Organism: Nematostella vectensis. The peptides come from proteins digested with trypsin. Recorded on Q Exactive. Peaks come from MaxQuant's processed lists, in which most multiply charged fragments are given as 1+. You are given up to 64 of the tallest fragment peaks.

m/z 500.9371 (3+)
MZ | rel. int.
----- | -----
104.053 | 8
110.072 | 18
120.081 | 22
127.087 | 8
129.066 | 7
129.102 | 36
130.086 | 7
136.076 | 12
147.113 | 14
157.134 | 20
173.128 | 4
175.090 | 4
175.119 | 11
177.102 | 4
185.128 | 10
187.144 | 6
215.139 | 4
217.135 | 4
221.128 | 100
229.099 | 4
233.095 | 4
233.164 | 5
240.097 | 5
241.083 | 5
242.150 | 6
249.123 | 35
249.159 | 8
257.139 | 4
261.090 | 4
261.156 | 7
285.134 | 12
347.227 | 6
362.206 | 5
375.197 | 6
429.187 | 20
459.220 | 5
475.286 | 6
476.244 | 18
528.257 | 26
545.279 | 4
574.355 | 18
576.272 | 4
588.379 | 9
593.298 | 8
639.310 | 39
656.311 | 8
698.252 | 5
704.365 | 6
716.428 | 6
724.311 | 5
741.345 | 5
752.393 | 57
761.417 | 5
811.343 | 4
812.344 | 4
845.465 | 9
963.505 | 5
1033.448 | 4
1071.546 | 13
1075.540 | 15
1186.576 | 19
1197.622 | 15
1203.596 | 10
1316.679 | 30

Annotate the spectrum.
{"157.134": "a2", "175.119": "y1", "185.128": "b2", "576.272": "y5", "593.298": "y10-H2O^2", "704.365": "y6", "1075.540": "y9", "1186.576": "y10-NH3", "1203.596": "y10", "1316.679": "y11"}

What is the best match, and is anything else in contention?
1) ALIQEEIKNTGER - very strong, 99%